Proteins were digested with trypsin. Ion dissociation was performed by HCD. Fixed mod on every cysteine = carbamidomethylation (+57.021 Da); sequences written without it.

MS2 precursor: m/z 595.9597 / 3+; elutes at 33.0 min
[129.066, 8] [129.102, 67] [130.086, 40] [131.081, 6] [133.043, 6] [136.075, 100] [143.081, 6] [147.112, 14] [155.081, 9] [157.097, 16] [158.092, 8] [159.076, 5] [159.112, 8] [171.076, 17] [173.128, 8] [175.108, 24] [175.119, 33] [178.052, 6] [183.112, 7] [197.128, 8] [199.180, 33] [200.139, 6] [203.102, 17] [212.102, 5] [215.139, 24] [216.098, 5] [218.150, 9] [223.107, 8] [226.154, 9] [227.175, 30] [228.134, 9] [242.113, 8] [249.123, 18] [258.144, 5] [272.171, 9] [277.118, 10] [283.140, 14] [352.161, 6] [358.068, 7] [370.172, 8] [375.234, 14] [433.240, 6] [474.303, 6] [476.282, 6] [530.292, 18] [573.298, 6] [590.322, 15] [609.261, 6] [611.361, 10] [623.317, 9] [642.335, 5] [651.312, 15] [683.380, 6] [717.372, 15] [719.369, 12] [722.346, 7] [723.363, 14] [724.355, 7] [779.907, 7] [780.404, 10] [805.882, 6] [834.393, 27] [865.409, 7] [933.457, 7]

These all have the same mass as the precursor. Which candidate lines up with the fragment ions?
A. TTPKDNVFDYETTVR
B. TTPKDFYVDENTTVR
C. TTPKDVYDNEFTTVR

(B)

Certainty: 99%
Explained peaks: 136.075 is imm Y | 175.119 is y1 | 834.393 is y7 | 175.108 is a2 | 203.102 is b2 | 651.312 is internal PKDFY | 590.322 is y5 | 375.234 is y3 | 719.369 is y6 | 158.092 is y1-NH3 | 933.457 is y8 | 476.282 is y4 | 573.298 is y5-NH3